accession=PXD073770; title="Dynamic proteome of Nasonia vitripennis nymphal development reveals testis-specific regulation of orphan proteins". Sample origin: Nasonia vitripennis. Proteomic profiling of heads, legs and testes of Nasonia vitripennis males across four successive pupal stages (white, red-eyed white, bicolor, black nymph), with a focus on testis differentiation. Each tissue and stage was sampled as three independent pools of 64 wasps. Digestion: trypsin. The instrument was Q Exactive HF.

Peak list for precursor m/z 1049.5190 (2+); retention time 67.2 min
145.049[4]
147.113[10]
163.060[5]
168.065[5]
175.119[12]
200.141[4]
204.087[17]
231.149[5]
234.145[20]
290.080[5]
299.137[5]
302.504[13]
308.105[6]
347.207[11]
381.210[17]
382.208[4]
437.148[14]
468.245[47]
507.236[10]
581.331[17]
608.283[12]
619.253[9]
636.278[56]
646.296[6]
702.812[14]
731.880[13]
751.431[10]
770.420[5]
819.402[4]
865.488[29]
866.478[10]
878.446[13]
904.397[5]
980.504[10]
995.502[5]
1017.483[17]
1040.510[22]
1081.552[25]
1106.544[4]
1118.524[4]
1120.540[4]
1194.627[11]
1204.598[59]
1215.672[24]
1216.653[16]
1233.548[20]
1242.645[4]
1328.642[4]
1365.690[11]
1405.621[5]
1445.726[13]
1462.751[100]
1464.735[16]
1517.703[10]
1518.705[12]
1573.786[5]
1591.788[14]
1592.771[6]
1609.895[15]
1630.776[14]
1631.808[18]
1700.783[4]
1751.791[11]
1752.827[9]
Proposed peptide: KAFC[Carbamidomethyl]EPGNITDNGLLSFSK
Confidence in the match: 99%
Monoisotopic mass: 2097.0201 Da | Cleavages seen: 16 of 18 | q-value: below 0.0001 | Order not fixed by the main ion series: K1-A2, G7-N8
Labelled peaks:
147.113 → y1
200.141 → b2
234.145 → y2
290.080 → internal-C[Carbamidomethyl]E
308.105 → internal-FC[Carbamidomethyl]
347.207 → b3
381.210 → y3
382.208 → internal-PGNI
437.148 → internal-FC[Carbamidomethyl]E
468.245 → y4
507.236 → b4
581.331 → y5
608.283 → b11-18^2+
619.253 → b5-17
636.278 → b5
702.812 → b13^2+
731.880 → y14^2+
751.431 → y7
865.488 → y8
904.397 → b8
980.504 → y9
1017.483 → b9
1040.510 → prec-18^2+
1081.552 → y10
1118.524 → b10
1194.627 → y11
1233.548 → b11
1365.690 → y13
1445.726 → y14-17
1462.751 → y14
1517.703 → b14
1518.705 → b14 isotope
1573.786 → y15-18
1591.788 → y15
1630.776 → b15
1700.783 → b16-17